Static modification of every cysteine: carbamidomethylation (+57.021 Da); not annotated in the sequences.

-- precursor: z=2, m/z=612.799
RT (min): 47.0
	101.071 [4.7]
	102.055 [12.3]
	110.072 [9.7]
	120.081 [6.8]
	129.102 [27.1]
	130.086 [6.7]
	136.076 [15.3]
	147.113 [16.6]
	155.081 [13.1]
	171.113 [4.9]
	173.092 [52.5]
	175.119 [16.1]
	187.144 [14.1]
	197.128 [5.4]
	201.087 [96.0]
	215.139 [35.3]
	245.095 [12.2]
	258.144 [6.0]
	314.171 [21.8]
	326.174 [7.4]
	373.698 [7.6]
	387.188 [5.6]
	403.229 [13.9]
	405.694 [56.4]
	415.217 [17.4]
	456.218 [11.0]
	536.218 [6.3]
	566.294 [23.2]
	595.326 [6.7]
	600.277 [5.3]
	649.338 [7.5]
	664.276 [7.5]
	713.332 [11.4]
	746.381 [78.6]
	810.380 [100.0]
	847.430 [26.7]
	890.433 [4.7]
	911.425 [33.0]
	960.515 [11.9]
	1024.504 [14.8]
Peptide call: AEITPM[Oxidation]YGAQK - secure
Elemental formula: C53H85N13O18S
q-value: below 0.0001
Source protein: Growth hormone-inducible transmembrane protein (Ghitm, Q91VC9)
Position in protein: 303-313
Species: Mus musculus
Observed mass: 1223.583 Da
Residues the ladder does not order: A1-E2, G8-Q10
Peak assignments:
147.11 y1
403.23 y4
566.29 y5
713.33 y6
810.38 y7
405.69 y7 2+
911.43 y8
456.22 y8 2+
1024.50 y9
201.09 b2
314.17 b3
415.22 b4
129.10 y1-H2O
130.09 y1-NH3
258.14 y2-NH3
746.38 y7-CH4SO
373.70 y7-CH4SO 2+
847.43 y8-CH4SO
960.52 y9-CH4SO
173.09 a2
187.14 internal IT-CO
197.13 internal IT-H2O
215.14 internal IT
245.10 internal PM[Oxidation]
536.22 internal PM[Oxidation]YGA
664.28 internal PM[Oxidation]YGAQ
101.07 imm. Q
102.06 imm. E
136.08 imm. Y

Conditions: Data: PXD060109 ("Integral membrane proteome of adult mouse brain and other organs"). The sample originates from Mus musculus. Experimental condition: genotype: wild type; material: spleen; extract: integral membrane fraction (carbonate-extracted); time: adult. Digestion enzyme: trypsin.